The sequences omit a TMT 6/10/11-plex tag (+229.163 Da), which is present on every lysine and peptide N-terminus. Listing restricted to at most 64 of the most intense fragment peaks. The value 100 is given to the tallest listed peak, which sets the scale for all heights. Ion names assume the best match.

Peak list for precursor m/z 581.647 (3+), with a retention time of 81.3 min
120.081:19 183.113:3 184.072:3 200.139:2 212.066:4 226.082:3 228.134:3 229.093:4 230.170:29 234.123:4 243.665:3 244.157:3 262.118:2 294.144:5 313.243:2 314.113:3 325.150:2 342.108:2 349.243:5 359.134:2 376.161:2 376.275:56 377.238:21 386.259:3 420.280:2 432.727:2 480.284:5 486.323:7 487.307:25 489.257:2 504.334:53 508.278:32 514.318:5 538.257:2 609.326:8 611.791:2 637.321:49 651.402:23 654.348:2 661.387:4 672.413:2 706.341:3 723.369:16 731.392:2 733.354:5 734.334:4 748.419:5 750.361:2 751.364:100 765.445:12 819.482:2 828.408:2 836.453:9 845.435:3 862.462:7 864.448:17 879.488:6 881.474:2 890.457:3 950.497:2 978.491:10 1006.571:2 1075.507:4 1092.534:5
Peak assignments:
m/z 376.275: y1 +K
m/z 504.334: y2 +Q
m/z 651.402: y3 +F
m/z 765.445: y4 +N
m/z 879.488: y5 +N
m/z 377.238: b1 +F
m/z 508.278: b2 +M
m/z 637.321: b3 +E
m/z 751.364: b4 +N
m/z 864.448: b5 +I
m/z 978.491: b6 +N
m/z 1092.534: b7 +N
m/z 486.323: y2-H2O
m/z 487.307: y2-NH3
m/z 244.157: y2-NH3²⁺
m/z 748.419: y4-NH3
m/z 862.462: y5-NH3
m/z 733.354: b4-H2O
m/z 734.334: b4-NH3
m/z 1075.507: b7-NH3
m/z 349.243: a1
m/z 480.284: a2
m/z 609.326: a3
m/z 723.369: a4
m/z 836.453: a5
m/z 950.497: a6
m/z 200.139: int. NI-CO
m/z 228.134: int. NI
m/z 229.093: int. NN
m/z 234.123: int. NF-CO
m/z 262.118: int. NF
m/z 376.161: int. NNF
m/z 120.081: immonium F
m/z 230.170: intact tag
Best candidate: FMENINNFQK, confident
Modified residues: only the fixed ones | Cleavages seen: 9 of 9 | Source protein: Muscle-specific protein 20 (Mp20, P14318) | Protein positions: 75-84 | Measured neutral mass: 1741.919 Da | Order not fixed by the main ion series: none

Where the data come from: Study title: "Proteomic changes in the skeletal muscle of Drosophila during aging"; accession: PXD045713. Taxon: Drosophila melanogaster. The sample: run type: fraction series; strain: w1118; material: thorax (skeletal muscle), male; mixed conditions: age 1 week and 8 weeks; fraction: 3. Protein digestion was performed with trypsin. Mass spectrometer Orbitrap Fusion, fragmentation HCD.